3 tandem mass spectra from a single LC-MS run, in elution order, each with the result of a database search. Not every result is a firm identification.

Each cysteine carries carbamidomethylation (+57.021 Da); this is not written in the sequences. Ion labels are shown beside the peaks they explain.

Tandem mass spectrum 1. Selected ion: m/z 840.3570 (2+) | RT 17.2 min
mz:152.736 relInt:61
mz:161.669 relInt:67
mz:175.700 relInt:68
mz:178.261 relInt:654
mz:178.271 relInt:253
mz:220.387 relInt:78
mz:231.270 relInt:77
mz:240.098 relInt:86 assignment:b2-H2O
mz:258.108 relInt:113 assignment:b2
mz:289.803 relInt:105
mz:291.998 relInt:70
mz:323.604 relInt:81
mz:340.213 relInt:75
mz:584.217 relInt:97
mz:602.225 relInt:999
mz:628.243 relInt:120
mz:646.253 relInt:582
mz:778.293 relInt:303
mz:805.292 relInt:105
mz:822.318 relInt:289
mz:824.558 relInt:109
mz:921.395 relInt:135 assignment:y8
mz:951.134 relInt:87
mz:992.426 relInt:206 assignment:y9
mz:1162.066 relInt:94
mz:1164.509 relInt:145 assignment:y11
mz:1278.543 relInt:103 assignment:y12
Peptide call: EQGSNTAAEN[Deamidated]TGTNER (0.45); else EQGSNTAAENTGTN[Deamidated]ER (0.35)
The site of the modification is ambiguous.

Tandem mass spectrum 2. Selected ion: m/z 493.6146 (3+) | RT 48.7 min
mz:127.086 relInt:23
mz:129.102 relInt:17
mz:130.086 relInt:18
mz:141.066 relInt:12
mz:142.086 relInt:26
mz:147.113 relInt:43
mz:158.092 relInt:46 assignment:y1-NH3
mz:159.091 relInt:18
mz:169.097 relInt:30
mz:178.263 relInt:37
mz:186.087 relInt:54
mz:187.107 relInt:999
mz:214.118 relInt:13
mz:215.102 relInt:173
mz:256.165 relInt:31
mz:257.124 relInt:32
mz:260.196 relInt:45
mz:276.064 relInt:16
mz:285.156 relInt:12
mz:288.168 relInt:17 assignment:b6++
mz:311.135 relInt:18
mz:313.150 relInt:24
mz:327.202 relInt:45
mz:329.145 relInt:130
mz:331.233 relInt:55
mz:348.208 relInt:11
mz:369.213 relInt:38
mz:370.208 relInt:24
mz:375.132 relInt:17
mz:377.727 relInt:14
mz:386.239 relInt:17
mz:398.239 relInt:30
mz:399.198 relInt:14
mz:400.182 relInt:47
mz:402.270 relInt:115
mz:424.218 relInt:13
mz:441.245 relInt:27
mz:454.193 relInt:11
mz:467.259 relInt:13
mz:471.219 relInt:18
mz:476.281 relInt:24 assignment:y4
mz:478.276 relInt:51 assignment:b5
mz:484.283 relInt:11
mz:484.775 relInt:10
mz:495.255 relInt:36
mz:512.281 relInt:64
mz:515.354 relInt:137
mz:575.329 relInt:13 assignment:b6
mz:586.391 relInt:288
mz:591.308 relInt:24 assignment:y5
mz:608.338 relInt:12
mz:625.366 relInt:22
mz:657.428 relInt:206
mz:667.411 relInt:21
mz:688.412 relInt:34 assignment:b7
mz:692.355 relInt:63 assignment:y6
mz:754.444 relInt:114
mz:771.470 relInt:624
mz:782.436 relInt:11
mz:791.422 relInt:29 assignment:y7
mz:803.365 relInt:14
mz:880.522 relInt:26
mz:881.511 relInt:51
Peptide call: AHLGVPIVTDSTLR (0.90)
PTMs: none | Calculated mass: 1477.8253 Da | From protein: Syntaxin-binding protein 1 (STXBP1, A0A096P203) | Peptide ends: one end was not made by the enzyme | Order not fixed by the main ion series: A1-V5, S11-R14

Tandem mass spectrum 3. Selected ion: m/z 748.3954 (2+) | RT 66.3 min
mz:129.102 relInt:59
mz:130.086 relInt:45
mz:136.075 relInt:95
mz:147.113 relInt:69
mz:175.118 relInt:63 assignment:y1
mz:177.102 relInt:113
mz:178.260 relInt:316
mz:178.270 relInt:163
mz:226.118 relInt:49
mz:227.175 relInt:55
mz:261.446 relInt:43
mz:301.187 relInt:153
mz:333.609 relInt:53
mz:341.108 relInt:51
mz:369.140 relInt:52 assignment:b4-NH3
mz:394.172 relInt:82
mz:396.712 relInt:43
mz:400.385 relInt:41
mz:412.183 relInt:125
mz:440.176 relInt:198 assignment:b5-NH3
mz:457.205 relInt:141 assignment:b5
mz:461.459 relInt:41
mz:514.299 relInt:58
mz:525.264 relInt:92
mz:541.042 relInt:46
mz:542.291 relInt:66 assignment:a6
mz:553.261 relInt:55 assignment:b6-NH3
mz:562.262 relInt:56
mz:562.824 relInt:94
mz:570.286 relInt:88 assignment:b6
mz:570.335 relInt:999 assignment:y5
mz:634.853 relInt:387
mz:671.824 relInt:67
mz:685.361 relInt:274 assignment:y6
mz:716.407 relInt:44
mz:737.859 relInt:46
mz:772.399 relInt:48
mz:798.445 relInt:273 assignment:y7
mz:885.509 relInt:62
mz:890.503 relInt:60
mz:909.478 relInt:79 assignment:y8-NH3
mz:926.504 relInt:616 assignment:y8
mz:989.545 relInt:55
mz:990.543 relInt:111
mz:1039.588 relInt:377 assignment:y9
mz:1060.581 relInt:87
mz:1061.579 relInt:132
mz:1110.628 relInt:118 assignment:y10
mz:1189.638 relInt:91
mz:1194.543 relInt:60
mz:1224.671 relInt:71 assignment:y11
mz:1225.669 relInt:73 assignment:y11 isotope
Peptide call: N[Deamidated]GVNALQLDPALNR (0.90)
PTMs: deamidation on N1 | Calculated mass: 1494.7791 Da | From protein: WD repeat-containing protein 48 (TTC21A, A0A2I3M9R6) | Order not fixed by the main ion series: N1-V3, P10-N13

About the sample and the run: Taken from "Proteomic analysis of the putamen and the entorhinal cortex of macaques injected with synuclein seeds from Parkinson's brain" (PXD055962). The sample: organism: Papio (baboon). Digestion protease: trypsin. The measurements used Orbitrap Fusion Lumos as the mass spectrometer and HCD for fragmentation.